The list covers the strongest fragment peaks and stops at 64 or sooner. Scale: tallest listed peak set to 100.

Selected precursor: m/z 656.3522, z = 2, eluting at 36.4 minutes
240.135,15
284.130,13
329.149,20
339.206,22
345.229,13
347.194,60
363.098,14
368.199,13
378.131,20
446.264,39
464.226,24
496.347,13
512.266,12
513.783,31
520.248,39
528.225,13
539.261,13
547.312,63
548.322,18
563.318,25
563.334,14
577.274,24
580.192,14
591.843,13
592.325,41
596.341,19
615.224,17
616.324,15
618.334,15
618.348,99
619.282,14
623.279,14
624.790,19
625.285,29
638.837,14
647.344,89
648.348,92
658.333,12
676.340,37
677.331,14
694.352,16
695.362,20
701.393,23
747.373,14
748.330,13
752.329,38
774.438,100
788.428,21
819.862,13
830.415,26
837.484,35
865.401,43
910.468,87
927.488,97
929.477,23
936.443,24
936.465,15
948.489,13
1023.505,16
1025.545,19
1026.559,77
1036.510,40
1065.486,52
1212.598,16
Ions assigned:
mz,ion
774.438,y8
618.348,y6
927.488,y9
647.344,p-H2O²⁺
910.468,y9-NH3
1026.559,y10
547.312,y5
347.194,y3
446.264,y4
520.248,b5-H2O
676.340,b7-H2O
513.783,y10²⁺
563.318,y11²⁺
577.274,b6-H2O
694.352,b7
747.373,b8-H2O
Peptide call: EGVVH[Oxidation]GVATVAEK
Certainty: highly likely, 90%
Alternative assignments: none close
Modifications: oxidation on H5; Monoisotopic mass: 1310.6830 Da; Mass error: +5.2 ppm; Bond coverage: 8 of 12; Observed mass: 1310.690 Da; Stretches of unproven order: E1-G2, G6-V7, A11-K13

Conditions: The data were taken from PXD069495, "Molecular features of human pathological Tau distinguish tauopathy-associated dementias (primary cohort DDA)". The sample comes from Homo sapiens. Recorded for this sample: material: cerebral cortex; clinical group: chronic traumatic encephalopathy; extract: sarkosyl-insoluble fraction. Enzymatic digestion was performed using trypsin. Tandem mass spectra were obtained on timsTOF Pro.